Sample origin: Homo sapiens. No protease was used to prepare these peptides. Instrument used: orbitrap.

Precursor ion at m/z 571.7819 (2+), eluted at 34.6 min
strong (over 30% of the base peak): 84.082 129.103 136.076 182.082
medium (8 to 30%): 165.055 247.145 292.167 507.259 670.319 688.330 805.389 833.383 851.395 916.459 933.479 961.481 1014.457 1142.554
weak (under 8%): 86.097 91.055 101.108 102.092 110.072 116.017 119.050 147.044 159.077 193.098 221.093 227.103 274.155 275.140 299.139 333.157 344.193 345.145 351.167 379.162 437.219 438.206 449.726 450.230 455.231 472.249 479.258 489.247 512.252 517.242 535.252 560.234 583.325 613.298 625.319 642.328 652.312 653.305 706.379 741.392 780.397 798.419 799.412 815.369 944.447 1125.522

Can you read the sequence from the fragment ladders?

From precursor m/z 571.7819 and charge 2+, the neutral mass comes to 1141.549 Da.

y ladder, read from the C-terminal end, beginning with water plus a proton (19.018):
y1 182.082: +163.064 = Y
y2 345.145: +163.063 = Y
y ion 560.234: +215.089 = a gap consistent with N + T, or Q + S
y ion 688.330: +128.096 = K
y ion 851.395: +163.065 = Y
y ion 1014.457: +163.062 = Y
Whole peptide (MH+) minus the last y ion: 128.10 = K

b ions read from the N-terminal end; the starting point is a proton (1.007):
b2 292.167: +291.160 = a gap consistent with K + Y
b3 455.231: +163.064 = Y
b4 583.325: +128.094 = K
b6 741.392: +158.067 = a gap consistent with A + S, or G + T
b7 798.419: +57.027 = G
b8 961.481: +163.062 = Y
From the last b ion up to MH+ less water: 163.06 = Y

So far the sequence reads KYYK[gap 158.067]GYY, with masses in place of the unread parts.

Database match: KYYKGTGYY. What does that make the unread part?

Gap 158.067 -> GT (158.069)
Calculated mass 1141.544 Da; observed 1141.549 Da.

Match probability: 0.99
Fragment ions: {"84.082": "imm K-NH3", "101.108": "a1+", "136.076": "imm Y", "182.082": "y1+", "274.155": "b2-H2O+", "275.140": "b2-NH3+", "292.167": "b2+", "344.193": "int. KGTG", "345.145": "y2+", "379.162": "int. GTGY", "437.219": "b3-H2O+", "438.206": "b3-NH3+", "455.231": "b3+", "512.252": "int. YYKG", "560.234": "y5+", "583.325": "b4+", "670.319": "y6-H2O+", "688.330": "y6+", "741.392": "b6+", "780.397": "b7-H2O+", "798.419": "b7+", "833.383": "y7-H2O+", "851.395": "y7+", "933.479": "a8+", "944.447": "b8-NH3+", "961.481": "b8+", "1014.457": "y8+", "1142.554": "precursor+"}